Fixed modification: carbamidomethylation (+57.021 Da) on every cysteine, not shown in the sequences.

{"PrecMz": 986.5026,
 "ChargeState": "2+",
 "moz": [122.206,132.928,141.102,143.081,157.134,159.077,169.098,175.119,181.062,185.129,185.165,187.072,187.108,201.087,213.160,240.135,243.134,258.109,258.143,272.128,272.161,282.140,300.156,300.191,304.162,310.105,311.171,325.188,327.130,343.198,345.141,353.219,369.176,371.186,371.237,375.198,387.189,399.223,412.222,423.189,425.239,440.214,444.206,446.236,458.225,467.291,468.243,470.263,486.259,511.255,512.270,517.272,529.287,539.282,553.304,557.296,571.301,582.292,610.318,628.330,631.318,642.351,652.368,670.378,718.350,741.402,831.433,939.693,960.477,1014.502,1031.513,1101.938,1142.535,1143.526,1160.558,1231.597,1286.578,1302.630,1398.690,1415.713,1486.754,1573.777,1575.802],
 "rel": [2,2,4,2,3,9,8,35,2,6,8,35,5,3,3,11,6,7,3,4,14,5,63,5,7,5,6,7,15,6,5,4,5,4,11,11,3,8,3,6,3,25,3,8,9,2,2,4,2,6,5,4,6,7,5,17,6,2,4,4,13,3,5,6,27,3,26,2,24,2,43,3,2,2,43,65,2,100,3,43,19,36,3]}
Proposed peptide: GELVSAIAAEAELSNAAAER, probability 0.99
Mass error: -0.1 ppm; Matched intensity: 79%; Bond coverage: 18 of 19; Taxon: Cupriavidus necator; Neutral mass: 1970.991 Da; Order not fixed by the main ion series: G1-E2
Annotated peaks: y1 (175.119) | y2 (304.162) | y3 (375.198) | y4 (446.236) | y5 (517.272) | y6 (631.318) | y7 (718.350) | y8 (831.433) | y9 (960.477) | y10 (1031.513) | y11 (1160.558) | y12 (1231.597) | y13 (1302.630) | y14 (1415.713) | y15 (1486.754) | y16 (1573.777) | b2 (187.072) | b3 (300.156) | b4 (399.223) | b5 (486.259) | b6 (557.296) | b7 (670.378) | y11-18 (1142.535) | y11-17 (1143.526) | y14-17 (1398.690) | b5-18 (468.243) | b6-18 (539.282) | b7-18 (652.368) | a2 (159.077) | a3 (272.161) | internal AA (143.081) | internal AI-28 (157.134) | internal VS-18 (169.098) | internal AI (185.129) | internal LV-28 (185.165) | internal VS (187.108) | internal AE (201.087) | internal LV (213.160) | internal VSA-18 (240.135) | internal EL (243.134) | internal VSA (258.143) | internal LVS (300.191) | internal SAIA (343.198) | internal ELSN (444.206)

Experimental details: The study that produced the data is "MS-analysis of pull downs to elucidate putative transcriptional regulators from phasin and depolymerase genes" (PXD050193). The origin of the sample is Cupriavidus necator H16. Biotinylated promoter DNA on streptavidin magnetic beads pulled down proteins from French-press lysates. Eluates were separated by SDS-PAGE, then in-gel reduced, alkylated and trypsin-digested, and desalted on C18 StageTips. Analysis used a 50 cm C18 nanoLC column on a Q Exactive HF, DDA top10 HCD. Recorded for this sample: strain: Re2058/pCB113 (derived from H16); material: promoter pull-down eluate from crude protein extract; medium: mineral salts medium with canola oil and urea; treatment: promoter DNA pull-down. Proteins were subjected to digestion with trypsin. The instrument in this experiment was Q Exactive HF. Where isotope peaks gave a fragment's charge, it was converted to its singly charged m/z.